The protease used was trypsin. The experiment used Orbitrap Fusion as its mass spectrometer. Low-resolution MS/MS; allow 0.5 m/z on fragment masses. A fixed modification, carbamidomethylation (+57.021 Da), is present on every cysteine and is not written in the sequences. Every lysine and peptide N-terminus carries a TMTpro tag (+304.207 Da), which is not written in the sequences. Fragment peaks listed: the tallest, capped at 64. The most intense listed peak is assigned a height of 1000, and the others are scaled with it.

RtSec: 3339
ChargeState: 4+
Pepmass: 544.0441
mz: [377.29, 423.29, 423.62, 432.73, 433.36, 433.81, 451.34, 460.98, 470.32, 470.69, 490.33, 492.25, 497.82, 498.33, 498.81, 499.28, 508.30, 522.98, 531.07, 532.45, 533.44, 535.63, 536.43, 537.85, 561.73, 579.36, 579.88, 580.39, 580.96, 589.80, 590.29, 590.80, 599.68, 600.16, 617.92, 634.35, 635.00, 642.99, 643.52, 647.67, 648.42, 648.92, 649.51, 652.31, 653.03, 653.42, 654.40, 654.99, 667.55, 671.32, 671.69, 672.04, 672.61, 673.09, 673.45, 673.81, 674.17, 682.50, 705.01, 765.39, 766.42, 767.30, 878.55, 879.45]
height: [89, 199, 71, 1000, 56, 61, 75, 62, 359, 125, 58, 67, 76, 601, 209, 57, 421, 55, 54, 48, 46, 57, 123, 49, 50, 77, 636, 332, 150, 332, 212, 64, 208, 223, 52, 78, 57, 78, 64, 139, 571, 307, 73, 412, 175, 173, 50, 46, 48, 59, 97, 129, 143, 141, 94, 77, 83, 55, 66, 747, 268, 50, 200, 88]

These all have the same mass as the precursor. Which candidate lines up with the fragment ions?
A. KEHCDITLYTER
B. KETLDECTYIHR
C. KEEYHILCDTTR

C, that is, KEEYHILCDTTR. How many b and y ions does each candidate match? 5 for A, 2 for B and 17 for C.

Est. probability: 0.99
Labelled peaks:
- y3, 377.29
- b6^3+, 470.32
- y4, 492.25
- b3^2+, 498.33
- y8^2+ or b7^3+, 508.30
- b4^2+, 579.88
- y9^2+, 589.80
- b5^2+, 648.42
- y5, 652.31
- b6^2+, 705.01
- y6, 765.39
- y6 iso1, 766.42
- y7, 878.55
- y7 iso1, 879.45